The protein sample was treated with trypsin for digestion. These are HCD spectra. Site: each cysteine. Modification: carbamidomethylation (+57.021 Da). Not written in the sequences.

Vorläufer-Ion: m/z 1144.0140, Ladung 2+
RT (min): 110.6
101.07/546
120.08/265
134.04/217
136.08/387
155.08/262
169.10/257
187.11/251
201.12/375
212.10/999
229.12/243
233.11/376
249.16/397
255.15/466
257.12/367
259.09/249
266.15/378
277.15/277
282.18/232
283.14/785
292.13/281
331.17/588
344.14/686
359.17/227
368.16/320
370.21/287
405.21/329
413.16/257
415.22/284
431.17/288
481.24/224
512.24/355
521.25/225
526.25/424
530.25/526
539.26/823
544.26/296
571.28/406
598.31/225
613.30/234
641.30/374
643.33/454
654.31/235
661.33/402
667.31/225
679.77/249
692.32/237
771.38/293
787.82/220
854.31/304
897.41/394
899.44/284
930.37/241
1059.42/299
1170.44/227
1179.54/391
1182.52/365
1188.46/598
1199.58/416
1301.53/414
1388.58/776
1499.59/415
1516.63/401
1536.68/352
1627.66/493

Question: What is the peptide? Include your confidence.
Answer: VSLDDLQQSIEEDEDHVQST (0.99)

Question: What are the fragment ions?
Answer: 101.07 [immonium Q]; 169.10 [b2-H2O]; 187.11 [b2]; 282.18 [b3-H2O]; 344.14 [internal LDD]; 370.21 [internal LQQ]; 415.22 [b4]; 431.17 [internal SLDD]; 512.24 [b5-H2O]; 530.25 [b5]; 571.28 [y5]; 643.33 [b6]; 771.38 [b7]; 899.44 [b8]; 930.37 [y8]; 1059.42 [y9]; 1170.44 [y10-H2O]; 1188.46 [y10]; 1301.53 [y11]; 1388.58 [y12]; 1499.59 [y13-NH3]; 1516.63 [y13]; 1627.66 [y14-NH3]

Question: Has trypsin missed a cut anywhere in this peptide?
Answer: It has none.

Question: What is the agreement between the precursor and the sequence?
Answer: Calc. m/z 1144.0140, error 0.0 ppm.

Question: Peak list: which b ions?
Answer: b2, b4, b5, b6, b7 and b8.